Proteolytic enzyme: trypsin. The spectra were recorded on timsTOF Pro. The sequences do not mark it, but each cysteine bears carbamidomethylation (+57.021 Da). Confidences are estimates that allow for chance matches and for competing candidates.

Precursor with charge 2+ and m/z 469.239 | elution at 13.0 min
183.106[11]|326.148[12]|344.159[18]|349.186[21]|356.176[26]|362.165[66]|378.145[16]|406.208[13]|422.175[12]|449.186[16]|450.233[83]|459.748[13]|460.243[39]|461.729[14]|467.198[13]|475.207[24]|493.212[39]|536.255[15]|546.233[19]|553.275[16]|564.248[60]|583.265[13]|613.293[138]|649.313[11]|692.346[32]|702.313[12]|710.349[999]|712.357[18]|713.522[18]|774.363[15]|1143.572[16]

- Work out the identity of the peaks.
  349.186: y3+, 450.233: y4+, 460.243: p-H2O++, 467.198: int YTMA, 493.212: int PYTM, 564.248: int PYTMA, 613.293: y5+, 692.346: y6-H2O+, 710.349: y6+, 774.363: b7-NH3+

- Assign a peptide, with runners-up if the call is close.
  QVPYTMAK [99%]